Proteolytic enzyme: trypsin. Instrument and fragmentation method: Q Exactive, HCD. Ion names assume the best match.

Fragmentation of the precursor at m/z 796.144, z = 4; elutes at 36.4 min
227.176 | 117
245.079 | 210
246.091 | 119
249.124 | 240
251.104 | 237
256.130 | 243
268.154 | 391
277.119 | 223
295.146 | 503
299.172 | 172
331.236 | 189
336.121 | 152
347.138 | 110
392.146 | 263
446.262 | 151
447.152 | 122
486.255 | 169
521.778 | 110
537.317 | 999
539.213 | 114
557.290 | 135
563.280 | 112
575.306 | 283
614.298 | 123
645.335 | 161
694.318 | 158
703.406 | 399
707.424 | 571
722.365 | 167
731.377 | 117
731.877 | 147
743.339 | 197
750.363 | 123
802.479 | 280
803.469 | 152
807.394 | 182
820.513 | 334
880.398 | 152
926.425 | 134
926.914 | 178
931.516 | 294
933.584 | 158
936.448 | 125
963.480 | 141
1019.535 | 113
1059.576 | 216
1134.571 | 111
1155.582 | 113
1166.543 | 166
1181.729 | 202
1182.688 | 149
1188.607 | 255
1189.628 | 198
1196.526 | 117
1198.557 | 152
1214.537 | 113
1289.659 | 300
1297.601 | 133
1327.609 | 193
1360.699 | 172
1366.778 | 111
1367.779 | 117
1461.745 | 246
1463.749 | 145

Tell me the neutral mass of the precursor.
By the relation M = (m/z − 1.00728) × 4, M is 3180.547 Da.

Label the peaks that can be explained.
[(331.24, "y3 +IAK"), (446.26, "y4 +D"), (575.31, "y5 +E"), (703.41, "y6 +K"), (802.48, "y7 +V"), (931.52, "y8 +E"), (1059.58, "y9 +Q"), (1188.61, "y10 +E"), (1289.66, "y11 +T"), (645.34, "y11(2+)"), (1360.70, "y12 +A"), (1461.75, "y13 +T"), (731.38, "y13(2+)"), (1155.58, "y20(2+)"), (295.15, "b2 +FF"), (539.21, "b4 +ED"), (557.29, "y5-H2O"), (521.78, "y9-NH3(2+)"), (722.37, "y13-H2O(2+)"), (336.12, "int DYG"), (392.15, "int FED"), (486.26, "int EVKE"), (731.88, "y13(2+) M+1")]

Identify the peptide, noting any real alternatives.
1. FFEDYGLFM(+15.99)REGIVTATEQEVKEDIAK (99%)